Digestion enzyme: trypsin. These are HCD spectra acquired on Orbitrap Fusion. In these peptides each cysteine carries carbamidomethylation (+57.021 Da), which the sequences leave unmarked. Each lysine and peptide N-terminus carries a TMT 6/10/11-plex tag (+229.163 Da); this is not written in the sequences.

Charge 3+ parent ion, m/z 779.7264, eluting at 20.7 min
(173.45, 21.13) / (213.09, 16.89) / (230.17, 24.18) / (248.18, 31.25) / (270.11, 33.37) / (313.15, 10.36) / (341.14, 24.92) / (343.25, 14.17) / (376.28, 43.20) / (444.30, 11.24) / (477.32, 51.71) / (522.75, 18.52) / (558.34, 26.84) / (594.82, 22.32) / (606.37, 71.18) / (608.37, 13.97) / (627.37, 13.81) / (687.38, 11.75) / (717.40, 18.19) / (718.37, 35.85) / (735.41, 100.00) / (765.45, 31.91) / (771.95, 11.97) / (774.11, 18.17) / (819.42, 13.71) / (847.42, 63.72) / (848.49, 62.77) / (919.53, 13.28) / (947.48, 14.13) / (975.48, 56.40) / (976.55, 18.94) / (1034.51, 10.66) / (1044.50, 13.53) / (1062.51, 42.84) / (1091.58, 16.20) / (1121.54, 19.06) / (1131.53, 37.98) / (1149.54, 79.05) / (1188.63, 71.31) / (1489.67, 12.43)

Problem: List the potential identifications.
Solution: ITNCEQSSPDGALEETK (confidence 0.99)

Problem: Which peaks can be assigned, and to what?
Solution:
735.41: y4
1149.54: b8
1188.63: y9
606.37: y3
847.42: b5
848.49: y5
975.48: b6
477.32: y2
376.28: y1
1062.51: b7
1131.53: b8-18
718.37: b4
270.11: internal PDG
558.34: b3
341.14: internal PDGA
230.17: intact tag
594.82: y9(2+)
1121.54: a8
976.55: y7
717.40: y4-18
213.09: internal PD
1091.58: y8
343.25: b1
947.48: a6
819.42: a5
1044.50: b7-18
919.53: y6
1489.67: b12
444.30: b2
1034.51: a7

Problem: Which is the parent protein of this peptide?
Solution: Transmembrane and coiled-coil domain-containing protein 5A (TMCO5A, Q8N6Q1), residues 113 to 129.